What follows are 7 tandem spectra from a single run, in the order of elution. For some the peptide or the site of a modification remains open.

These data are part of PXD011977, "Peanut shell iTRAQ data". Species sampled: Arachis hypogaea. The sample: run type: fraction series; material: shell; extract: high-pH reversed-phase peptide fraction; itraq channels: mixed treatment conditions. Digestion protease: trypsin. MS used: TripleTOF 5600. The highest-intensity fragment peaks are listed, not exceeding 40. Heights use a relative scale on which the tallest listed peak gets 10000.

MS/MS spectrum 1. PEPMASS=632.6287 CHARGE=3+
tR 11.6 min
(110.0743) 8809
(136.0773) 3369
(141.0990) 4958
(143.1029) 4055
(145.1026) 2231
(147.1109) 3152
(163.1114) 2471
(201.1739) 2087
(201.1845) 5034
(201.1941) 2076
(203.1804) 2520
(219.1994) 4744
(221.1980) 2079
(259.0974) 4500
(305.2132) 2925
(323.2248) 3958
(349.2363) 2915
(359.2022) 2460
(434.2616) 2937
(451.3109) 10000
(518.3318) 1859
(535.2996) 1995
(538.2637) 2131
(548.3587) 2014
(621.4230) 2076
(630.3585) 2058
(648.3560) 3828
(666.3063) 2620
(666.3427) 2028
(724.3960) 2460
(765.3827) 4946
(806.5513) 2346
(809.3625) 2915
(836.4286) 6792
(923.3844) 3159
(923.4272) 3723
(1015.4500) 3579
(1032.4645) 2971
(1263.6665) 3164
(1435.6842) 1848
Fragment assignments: 538.2637 y4, 765.3827 y6 +VQ, 836.4286 y7 +A, 434.2616 b1 +(itraq8)-E, 809.3625 b4 +EMD, 535.2996 a2, 666.3427 a3, 305.2132 cleaved tag
Candidate: (itraq8)-EEMDNHAVQSFER
Certainty: probable, 90%
Alternative assignments: none

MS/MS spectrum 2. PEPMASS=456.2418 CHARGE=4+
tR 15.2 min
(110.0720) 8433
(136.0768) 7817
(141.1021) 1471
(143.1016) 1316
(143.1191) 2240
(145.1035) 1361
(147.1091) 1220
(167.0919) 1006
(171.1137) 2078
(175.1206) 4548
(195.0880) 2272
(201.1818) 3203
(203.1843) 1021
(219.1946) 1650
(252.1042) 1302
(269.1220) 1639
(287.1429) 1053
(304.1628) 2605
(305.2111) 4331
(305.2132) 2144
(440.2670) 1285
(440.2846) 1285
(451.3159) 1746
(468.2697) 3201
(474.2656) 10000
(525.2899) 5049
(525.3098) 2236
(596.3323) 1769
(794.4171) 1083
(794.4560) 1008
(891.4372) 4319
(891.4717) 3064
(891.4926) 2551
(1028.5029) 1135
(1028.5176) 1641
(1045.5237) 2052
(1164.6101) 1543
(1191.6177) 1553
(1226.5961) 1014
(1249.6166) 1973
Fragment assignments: 175.1206 y1 +R, 304.1628 y2 +E, 474.2656 y4 +GL, 891.4717 y9, 1028.5176 y10 +H, 1226.5961 y12 +PT, 468.2697 b1 +(itraq8)-Y, 525.2899 b2 +G, 596.3323 b3 +A, 794.4171 b5 +PT, 1045.5237 b8 +HGG, 1249.6166 b10 +FG, 440.2846 a1, 167.0919 int HG-28, 171.1137 int GL, 195.0880 int HG, 110.0720 imm H, 136.0768 imm Y, 305.2111 cleaved tag
Candidate: (itraq8)-YGAPTHGGFGVGLER
Certainty: secure, 99%
Alternative assignments: none

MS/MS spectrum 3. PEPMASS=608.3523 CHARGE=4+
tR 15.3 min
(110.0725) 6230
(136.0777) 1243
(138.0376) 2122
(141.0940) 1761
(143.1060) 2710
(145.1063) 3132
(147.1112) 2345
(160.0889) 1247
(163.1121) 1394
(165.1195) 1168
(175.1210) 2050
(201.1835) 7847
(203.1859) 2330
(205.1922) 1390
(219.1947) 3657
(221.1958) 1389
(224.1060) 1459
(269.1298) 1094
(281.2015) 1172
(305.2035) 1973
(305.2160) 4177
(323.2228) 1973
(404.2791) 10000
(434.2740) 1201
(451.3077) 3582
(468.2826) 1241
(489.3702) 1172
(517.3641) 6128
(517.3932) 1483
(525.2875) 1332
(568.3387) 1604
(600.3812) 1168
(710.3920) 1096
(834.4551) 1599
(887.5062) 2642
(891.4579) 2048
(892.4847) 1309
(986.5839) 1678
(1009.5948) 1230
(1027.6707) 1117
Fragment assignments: 1027.6707 y4, 600.3812 y6^2 +TA, 404.2791 b1 +(itraq8)-V, 517.3641 b2 +I, 887.5062 b6, 986.5839 b7 +V, 489.3702 a2
Candidate: (itraq8)-VIPGSEVMNTASGK(itraq8)K(itraq8)
Certainty: probable, 90%
Alternative assignments: none

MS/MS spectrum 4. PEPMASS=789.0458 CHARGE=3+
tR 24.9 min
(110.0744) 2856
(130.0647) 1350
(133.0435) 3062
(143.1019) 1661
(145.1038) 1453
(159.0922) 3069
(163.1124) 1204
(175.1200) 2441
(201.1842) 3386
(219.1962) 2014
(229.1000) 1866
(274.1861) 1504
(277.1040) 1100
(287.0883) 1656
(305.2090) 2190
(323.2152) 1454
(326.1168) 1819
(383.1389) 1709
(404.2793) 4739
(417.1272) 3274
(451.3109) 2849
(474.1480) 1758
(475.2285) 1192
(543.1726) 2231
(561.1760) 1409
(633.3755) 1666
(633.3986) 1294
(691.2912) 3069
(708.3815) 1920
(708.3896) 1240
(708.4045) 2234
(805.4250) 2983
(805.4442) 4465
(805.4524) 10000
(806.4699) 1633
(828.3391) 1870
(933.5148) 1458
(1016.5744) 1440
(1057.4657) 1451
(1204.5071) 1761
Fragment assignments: 175.1200 y1 +R, 475.2285 y4 +QGD, 691.2912 y6 +SE, 1057.4657 y9 +TQH, 404.2793 b1 +(itraq8)-V, 633.3986 b3 +TQ, 933.5148 b5 +WN, 110.0744 imm H, 159.0922 imm W
Candidate: (itraq8)-VTQWNLDFTQHSEQGDR
Certainty: probable, 90%
Alternative assignments: none

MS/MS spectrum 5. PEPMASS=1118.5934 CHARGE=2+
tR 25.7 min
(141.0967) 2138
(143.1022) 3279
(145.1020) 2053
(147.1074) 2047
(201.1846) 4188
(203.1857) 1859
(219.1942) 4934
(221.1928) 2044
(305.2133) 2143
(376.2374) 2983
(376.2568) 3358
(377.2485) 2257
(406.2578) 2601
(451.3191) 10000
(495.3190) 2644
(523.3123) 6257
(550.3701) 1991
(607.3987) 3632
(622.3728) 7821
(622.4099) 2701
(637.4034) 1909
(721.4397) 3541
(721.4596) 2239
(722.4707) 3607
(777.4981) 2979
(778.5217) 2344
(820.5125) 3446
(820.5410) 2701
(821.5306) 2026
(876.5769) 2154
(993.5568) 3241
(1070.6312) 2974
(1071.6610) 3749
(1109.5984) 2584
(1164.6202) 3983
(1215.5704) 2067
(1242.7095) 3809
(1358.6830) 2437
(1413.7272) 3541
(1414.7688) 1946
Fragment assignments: 451.3191 y1 +K(itraq8), 406.2578 b1 +(itraq8)-T, 1215.5704 b10, 1109.5984 prec-18^2, 305.2133 cleaved tag
Candidate: (itraq8)-TFSGSGAGMDVVVSSVK(itraq8)
Certainty: uncertain, 60%
Alternative assignments: none

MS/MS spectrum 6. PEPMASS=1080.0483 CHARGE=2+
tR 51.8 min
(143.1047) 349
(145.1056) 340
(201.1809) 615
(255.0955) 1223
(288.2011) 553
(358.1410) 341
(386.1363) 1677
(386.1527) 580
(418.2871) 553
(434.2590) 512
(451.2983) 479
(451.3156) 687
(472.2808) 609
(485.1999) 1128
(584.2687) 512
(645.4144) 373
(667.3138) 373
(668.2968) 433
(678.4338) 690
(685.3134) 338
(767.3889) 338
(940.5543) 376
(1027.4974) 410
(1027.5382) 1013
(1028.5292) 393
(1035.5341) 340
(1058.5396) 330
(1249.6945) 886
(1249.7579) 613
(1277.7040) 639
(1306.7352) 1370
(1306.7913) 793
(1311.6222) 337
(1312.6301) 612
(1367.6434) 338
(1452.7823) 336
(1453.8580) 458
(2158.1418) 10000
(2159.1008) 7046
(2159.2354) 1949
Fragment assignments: 288.2011 y2 +LR, 472.2808 y4 +PS, 1277.7040 y11, 434.2590 b1 +(itraq8)-E, 767.3889 b4 +AFD, 2159.1008 prec
Candidate: (itraq8)-EAFDDYIESTVLPSLR
Certainty: probable, 90%
Alternative assignments: none

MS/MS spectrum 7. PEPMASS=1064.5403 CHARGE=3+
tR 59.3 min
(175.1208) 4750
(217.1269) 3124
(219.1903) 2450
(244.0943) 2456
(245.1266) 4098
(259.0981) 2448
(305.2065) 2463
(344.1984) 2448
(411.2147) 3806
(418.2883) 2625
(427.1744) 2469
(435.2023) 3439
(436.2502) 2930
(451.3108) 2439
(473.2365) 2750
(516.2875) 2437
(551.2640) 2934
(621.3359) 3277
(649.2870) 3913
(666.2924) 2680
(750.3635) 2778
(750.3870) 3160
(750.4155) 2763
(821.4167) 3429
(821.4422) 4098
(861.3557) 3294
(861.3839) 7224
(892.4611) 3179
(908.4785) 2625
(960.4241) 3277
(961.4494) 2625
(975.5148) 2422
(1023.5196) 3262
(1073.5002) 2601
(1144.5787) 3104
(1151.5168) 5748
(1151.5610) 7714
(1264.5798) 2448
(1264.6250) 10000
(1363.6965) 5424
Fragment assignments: 175.1208 y1 +R, 435.2023 y3 +ME, 649.2870 y5 +VD, 861.3839 y7 +PD, 1144.5787 y10 +AIV, 750.3870 b5, 821.4422 b6 +A, 908.4785 b7 +S, 1151.5610 b9 +DQ, 1264.6250 b10 +L, 1363.6965 b11 +V, 344.1984 int VPF
Candidate: (itraq8)-SAGTEASDQLVLVPFVEAIVPDVDMER
Certainty: probable, 90%
Alternative assignments: none